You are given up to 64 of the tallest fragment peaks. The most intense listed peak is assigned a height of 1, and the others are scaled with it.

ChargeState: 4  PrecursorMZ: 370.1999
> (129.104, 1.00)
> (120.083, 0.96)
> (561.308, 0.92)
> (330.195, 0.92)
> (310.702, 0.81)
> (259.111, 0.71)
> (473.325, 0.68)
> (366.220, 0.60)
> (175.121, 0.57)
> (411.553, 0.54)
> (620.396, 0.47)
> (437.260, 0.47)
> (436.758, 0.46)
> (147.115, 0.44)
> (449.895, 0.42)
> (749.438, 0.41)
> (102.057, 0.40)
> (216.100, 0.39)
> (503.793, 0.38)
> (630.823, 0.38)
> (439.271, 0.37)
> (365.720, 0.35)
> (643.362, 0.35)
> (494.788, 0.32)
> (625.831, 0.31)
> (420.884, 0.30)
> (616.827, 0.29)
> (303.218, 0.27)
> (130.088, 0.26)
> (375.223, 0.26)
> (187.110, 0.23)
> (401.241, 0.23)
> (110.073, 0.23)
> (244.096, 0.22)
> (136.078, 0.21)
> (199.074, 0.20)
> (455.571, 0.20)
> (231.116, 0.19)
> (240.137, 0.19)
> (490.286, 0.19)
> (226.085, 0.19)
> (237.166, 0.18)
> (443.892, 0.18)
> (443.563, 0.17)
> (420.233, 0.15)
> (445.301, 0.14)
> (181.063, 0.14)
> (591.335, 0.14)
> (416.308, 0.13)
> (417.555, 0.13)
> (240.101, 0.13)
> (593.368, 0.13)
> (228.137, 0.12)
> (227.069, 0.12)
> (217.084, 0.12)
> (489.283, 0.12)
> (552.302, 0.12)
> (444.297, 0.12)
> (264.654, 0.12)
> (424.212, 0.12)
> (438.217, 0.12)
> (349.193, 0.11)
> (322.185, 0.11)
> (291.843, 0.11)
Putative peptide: INEDEKEFGLKR 0.99
PTMs: none
Calculated monoisotopic mass: 1476.7573 Da
Intensity explained: 48%
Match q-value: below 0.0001
Precursor neutral mass: 1476.770 Da
Peak labels: 102.057 imm. E, 120.083 imm. F, 175.121 y1, 216.100 int NE-CO, 226.085 int NE-H2O, 228.137 b2, 237.166 y4++, 244.096 int NE, 303.218 y2, 310.702 y5++, 366.220 y6-H2O++, 375.223 y6++, 416.308 y3, 417.555 y10+++, 439.271 y7++, 455.571 y11+++, 473.325 y4, 494.788 y8-H2O++, 503.793 y8++, 552.302 y9-H2O++, 561.308 y9++, 616.827 y10-H2O++, 620.396 y5, 625.831 y10++, 749.438 y6

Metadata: Sample conditions: material: bacterial cells; medium: meat simulation medium; time: exponential growth phase. Protease for the digest: trypsin. The instrument was Q Exactive HF-X, and the fragmentation method was HCD.